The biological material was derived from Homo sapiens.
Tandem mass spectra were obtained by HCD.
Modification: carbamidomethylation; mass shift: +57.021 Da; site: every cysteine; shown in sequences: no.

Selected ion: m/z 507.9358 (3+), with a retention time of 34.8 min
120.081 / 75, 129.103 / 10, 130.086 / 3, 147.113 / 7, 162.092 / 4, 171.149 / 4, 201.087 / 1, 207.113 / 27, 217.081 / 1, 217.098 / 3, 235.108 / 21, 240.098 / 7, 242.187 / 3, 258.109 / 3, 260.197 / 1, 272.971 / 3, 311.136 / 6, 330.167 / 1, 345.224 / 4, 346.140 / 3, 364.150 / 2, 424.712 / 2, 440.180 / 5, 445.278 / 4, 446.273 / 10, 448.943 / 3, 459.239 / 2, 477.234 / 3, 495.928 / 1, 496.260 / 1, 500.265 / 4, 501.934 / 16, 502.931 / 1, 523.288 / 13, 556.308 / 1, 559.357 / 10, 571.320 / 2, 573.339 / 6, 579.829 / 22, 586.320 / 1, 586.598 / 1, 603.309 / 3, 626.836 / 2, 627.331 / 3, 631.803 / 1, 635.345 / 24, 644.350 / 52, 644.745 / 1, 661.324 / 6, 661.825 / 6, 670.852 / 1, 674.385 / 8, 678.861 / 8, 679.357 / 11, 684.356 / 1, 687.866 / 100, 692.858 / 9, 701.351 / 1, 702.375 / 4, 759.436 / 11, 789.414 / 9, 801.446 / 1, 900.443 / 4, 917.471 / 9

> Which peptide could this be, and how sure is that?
{"FSELKQDTQNALK": "99%"}

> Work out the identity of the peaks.
120.081	F immonium
129.103	y1-H2O
130.086	y1-NH3
147.113	y1
207.113	a2
217.081	SE internal
217.098	b2-H2O
235.108	b2
242.187	y2-H2O
260.197	y2
330.167	SEL internal
346.140	b3-H2O
364.150	b3
424.712	b7²⁺
445.278	y4
459.239	y8²⁺
477.234	b4
501.934	prec-H2O³⁺
523.288	y9²⁺
556.308	y5-NH3
571.320	y10-NH3²⁺
573.339	y5
579.829	y10²⁺
631.803	b11²⁺
635.345	y11-H2O²⁺
644.350	y11²⁺
674.385	y6
678.861	y12-H2O²⁺
679.357	y12-NH3²⁺
687.866	y12²⁺
789.414	y7
900.443	y8-NH3
917.471	y8